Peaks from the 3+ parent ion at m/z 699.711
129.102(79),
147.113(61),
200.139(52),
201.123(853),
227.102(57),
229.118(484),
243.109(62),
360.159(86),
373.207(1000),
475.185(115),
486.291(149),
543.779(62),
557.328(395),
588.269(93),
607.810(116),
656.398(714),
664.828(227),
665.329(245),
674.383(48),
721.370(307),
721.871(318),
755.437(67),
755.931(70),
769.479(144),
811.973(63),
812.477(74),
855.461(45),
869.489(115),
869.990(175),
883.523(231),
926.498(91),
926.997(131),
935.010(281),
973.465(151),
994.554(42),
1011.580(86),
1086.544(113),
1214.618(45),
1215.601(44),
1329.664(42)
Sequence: DIMDLKQELQNLVAIPEK
Certainty: very high
Other contenders: none close
Calculated mass: 2096.1187 Da; Bonds covered: 13 of 17; Protein match: bMERB domain-containing protein 1 (BMERB1, Q96MC5); Location: 86-103; Order not fixed by the main ion series: D1-I2, K6-E8, P16-E17
Assigned peaks: {"y1-H2O+": 129.10, "y1+": 147.11, "a2+": 201.12, "PE internal": 227.10, "b2+": 229.12, "QN internal": 243.11, "b3+": 360.16, "y3+": 373.21, "b4+": 475.19, "y4+": 486.29, "b9++": 543.78, "y5+": 557.33, "b5+": 588.27, "b10++": 607.81, "y6+": 656.40, "b11++": 664.83, "b11++ M+1": 665.33, "b12++": 721.37, "b12++ M+1": 721.87, "y13++": 755.44, "y7+": 769.48, "y14++": 811.97, "y14++ M+1": 812.48, "y15++": 869.49, "y15++ M+1": 869.99, "y8+": 883.52, "y16-NH3++": 926.50, "y16-NH3++ M+1": 927.00, "y16++": 935.01, "b8+": 973.47, "y9-NH3+": 994.55, "y9+": 1011.58, "b9+": 1086.54}

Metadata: organism=Homo sapiens. Protein digestion was performed with trypsin. Frag. method: HCD.